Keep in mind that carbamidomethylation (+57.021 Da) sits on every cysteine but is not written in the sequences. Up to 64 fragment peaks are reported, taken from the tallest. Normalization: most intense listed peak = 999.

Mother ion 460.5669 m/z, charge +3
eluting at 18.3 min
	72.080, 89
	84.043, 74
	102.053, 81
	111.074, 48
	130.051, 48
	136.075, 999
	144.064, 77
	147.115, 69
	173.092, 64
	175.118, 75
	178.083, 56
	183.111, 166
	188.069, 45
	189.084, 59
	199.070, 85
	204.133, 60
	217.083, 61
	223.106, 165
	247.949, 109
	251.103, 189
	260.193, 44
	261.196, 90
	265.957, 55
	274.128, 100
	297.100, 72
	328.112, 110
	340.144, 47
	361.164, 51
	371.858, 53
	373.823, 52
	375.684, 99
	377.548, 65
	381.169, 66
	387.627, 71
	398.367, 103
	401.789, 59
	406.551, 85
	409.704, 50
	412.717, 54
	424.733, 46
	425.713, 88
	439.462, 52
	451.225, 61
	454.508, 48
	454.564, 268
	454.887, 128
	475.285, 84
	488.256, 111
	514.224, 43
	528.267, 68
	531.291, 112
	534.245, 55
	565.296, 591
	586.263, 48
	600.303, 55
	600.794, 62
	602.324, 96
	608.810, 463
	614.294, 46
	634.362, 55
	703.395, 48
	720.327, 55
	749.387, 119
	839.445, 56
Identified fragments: 175.118: y1 +R | 531.291: y4 +LNE | 602.324: y5 +A | 488.256: y8 2+ +HHV | 565.296: y10 2+ +GP | 608.810: y11 2+ +S | 251.103: b2 +YS | 528.267: y9-NH3 2+ | 600.303: y11-NH3 2+ | 223.106: a2 | 454.564: precursor-H2O 3+ | 454.887: precursor-NH3 3+ | 72.080: V immonium | 84.043: E-H2O immonium | 136.075: Y immonium
Peptide: YSGPHHVALNER
Estimated probability: 0.99
Modified residues: none
Monoisotopic mass: 1378.6742 Da
Precursor mass error: +3.4 ppm
Share of listed intensity explained: 51%
Precursor neutral mass: 1378.679 Da

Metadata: Sample origin: Morus alba. The sample: material: suspension culture cells; extract: total protein, phenol extraction, tryptic digest; treatment: control (unelicited); time: 24 h. Protease: trypsin. Acquired on 6550 iFunnel Q-TOF LC/MS with CID.